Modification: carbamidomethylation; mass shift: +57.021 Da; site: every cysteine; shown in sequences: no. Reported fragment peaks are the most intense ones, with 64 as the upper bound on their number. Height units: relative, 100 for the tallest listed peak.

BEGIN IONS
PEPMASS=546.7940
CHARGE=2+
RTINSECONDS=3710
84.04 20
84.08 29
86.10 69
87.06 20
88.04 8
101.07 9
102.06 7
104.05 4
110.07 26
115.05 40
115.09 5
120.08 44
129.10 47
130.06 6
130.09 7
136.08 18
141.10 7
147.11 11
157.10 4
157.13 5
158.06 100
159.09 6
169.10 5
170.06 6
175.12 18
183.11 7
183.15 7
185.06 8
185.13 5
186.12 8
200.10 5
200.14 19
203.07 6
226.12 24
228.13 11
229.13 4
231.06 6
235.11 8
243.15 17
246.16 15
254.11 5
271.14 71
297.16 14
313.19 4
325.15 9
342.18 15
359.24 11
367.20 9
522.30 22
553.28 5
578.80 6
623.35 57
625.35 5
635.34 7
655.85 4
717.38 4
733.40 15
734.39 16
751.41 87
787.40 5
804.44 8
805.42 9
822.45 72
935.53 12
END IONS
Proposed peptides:
  [+43.0058]-NLAQTYLAR (high, 99%)
Modified residues: carbamylation on the N-terminus
Chemical formula: C47H77N15O15
Calculated mass: 1091.5724 Da
Mass error: +1.0 ppm
Species: Homo sapiens
Neutral mass: 1091.573 Da
Fragment annotation:
* 84.04 = immonium Q-NH3
* 86.10 = immonium L/I
* 87.06 = immonium N
* 101.07 = immonium Q
* 130.06 = a1
* 136.08 = immonium Y
* 157.13 = LA-CO internal
* 158.06 = b1
* 175.12 = y1
* 185.13 = LA internal
* 200.10 = AQ internal
* 229.13 = y2-NH3
* 243.15 = a2
* 246.16 = y2
* 254.11 = b2-NH3
* 271.14 = b2
* 313.19 = LAQ internal
* 325.15 = b3-NH3
* 342.18 = b3
* 359.24 = y3
* 367.20 = y6-H2O^2
* 522.30 = y4
* 553.28 = b5-H2O
* 623.35 = y5
* 733.40 = y6-H2O
* 734.39 = y6-NH3
* 751.41 = y6
* 804.44 = y7-H2O
* 805.42 = y7-NH3
* 822.45 = y7
* 935.53 = y8

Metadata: Source organism: Homo sapiens. The sample: strain: U2OS; treatment: hydroxyurea; time: 24 h; extract: His10-SUMO-2 conjugate purification (denaturing). The sample was digested using trypsin. Fragmented using HCD.